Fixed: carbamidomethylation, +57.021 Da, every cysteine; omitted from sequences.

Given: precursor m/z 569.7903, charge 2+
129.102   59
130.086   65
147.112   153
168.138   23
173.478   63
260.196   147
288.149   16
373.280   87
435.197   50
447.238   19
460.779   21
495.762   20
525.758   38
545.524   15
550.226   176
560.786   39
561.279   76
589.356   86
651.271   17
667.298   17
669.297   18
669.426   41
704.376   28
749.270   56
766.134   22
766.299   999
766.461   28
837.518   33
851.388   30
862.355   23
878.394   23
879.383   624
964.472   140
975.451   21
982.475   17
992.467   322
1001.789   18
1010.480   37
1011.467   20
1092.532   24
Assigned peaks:
147.112 → y(1)+ +K
260.196 → y(2)+ +L
373.280 → y(3)+ +I
589.356 → y(5)+ +TD
704.376 → y(6)+ +D
982.475 → y(8)+ +YD
435.197 → b(3)+ +RYD
550.226 → b(4)+ +D
651.271 → b(5)+ +T
766.299 → b(6)+ +D
879.383 → b(7)+ +I
992.467 → b(8)+ +L
129.102 → y(1)-H2O+
130.086 → y(1)-NH3+
964.472 → y(8)-H2O+
749.270 → b(6)-NH3+
862.355 → b(7)-NH3+
975.451 → b(8)-NH3+
851.388 → a(7)+
560.786 → precursor-H2O++
561.279 → precursor-NH3++
Hits:
1. RYDDTDILK (confidence 99%)
Error: -0.5 ppm
Protein: Proteasome interacting protein (txc1, B6K5L4)
Location: 53-61
Protein's organism: Schizosaccharomyces japonicus
Observed mass: 1137.566 Da
Order not fixed by the main ion series: Y2-D3

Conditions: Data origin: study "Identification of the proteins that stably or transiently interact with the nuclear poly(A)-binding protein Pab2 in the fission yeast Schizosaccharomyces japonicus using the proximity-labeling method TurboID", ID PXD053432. The sample was sourced from Schizosaccharomyces japonicus. Experimental condition: material: vegetative cells; genotype: Pab2-TurboID fusion; treatment: bait: Pab2-TurboID proximity labeling; extract: streptavidin enrichment of biotinylated proteins. Protease for the digest: trypsin. Fragmentation was carried out by HCD, with Orbitrap Fusion as the instrument.